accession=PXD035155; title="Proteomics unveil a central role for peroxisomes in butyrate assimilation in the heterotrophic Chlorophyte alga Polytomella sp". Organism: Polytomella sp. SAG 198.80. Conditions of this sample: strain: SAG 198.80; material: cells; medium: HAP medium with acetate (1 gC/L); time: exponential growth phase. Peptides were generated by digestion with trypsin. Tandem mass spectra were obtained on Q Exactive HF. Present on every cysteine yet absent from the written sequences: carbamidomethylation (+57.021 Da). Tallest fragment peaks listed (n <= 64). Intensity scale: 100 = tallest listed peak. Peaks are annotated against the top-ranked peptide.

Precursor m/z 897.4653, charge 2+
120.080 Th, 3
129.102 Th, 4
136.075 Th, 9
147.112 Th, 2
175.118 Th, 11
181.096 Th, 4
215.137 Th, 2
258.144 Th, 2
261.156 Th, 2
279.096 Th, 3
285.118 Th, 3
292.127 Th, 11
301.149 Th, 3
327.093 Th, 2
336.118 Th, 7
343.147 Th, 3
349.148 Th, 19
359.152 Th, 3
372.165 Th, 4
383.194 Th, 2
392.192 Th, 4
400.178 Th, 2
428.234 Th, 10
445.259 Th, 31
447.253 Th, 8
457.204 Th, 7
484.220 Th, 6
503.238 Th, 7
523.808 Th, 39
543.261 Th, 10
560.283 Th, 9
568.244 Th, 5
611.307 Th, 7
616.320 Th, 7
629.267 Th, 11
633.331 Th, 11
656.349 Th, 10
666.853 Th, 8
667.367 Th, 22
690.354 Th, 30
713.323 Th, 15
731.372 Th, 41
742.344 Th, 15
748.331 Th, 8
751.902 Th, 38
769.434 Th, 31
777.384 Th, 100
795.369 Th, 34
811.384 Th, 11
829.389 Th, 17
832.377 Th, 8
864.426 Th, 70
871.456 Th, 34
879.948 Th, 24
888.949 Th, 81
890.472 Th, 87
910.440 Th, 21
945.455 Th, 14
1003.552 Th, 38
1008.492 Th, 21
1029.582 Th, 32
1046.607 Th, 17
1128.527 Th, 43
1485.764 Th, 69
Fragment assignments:
F immonium 120.080
Y immonium 136.075
y1 175.118
b2 292.127
b3 349.148
int(LGND) 400.178
y3-NH3 428.234
y3 445.259
y8++ 523.808
y4-NH3 543.261
y4 560.283
y5-NH3 656.349
y11++ 666.853
b7 748.331
y13++ 751.902
y6-NH3 769.434
precursor-NH3++ 888.949
y8-NH3 1029.582
y8 1046.607
y13-NH3 1485.764
Putative IDs:
  YQGLGNDFILIDNRR: 0.99
Mods: none; Monoisotopic mass: 1792.9220 Da; Error: -3.3 ppm; Explained intensity: 37%; Cleavages seen: 7 of 14; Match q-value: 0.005; Protein: diaminopimelate epimerase (PPAR00522_LOCUS17895, A0A7S0VFM3); Residues whose order the peaks leave open: Y1-Q2, G5-D7, F8-I11, N13-R14